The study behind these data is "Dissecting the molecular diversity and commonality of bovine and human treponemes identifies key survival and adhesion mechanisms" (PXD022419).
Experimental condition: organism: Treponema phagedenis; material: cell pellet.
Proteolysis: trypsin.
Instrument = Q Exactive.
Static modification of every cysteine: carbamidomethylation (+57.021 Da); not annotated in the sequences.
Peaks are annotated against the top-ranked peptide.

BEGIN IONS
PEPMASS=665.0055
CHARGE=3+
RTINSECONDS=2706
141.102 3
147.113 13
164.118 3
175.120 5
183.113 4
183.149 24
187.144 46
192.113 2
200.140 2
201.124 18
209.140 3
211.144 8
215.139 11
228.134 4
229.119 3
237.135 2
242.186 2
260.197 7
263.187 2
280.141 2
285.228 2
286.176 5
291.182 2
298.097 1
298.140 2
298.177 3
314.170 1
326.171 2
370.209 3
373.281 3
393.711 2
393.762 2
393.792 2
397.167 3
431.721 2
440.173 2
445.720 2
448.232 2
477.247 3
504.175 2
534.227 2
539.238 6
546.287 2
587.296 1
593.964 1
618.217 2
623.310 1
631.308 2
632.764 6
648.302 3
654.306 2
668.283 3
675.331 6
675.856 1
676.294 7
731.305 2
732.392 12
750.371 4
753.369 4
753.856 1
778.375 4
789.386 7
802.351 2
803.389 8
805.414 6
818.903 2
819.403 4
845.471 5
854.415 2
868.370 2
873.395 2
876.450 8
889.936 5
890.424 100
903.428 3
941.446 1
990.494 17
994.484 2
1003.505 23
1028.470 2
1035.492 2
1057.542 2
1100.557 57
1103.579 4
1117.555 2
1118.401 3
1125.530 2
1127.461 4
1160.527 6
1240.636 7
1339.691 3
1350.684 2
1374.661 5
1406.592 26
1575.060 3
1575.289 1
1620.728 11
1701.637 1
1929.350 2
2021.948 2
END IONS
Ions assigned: 147.113: y(1), 187.144: y(3)++, 200.140: int. IN-CO, 209.140: int. VH-CO, 215.139: b(2), 228.134: int. IN, 237.135: int. VH, 242.186: y(2)-H2O, 260.197: y(2), 280.141: int. AAH, 286.176: b(3), 298.097: int. HC, 373.281: y(3), 397.167: int. HCV, 440.173: int. AAHC, 445.720: b(8)++, 534.227: int. HCVH, 623.310: b(12)++, 654.306: b(6), 750.371: y(13)++, 753.369: b(7), 802.351: b(15)-NH3++, 805.414: y(7), 818.903: y(14)++, 854.415: y(15)++, 876.450: y(8), 889.936: y(16)++, 890.424: b(8), 990.494: y(9), 1003.505: b(9), 1103.579: y(10), 1117.555: b(10), 1240.636: y(11), 1339.691: y(12), 1374.661: b(13), 1620.728: b(15)
Leading candidate: TIAAHCVHINAGEMDILK 99%
PTMs: only the fixed ones | Elemental formula: C85H141N25O26S2 | Cleavages seen: 15 of 17 | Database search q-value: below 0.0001
Another precursor seems to contribute: DIPISQEEIER, charge 2, m/z 664.84; its peaks: 175.120: y(1), 229.119: b(2), 326.171: b(3), 546.287: y(4), 675.331: y(5), 803.389: y(6), 1100.557: y(9)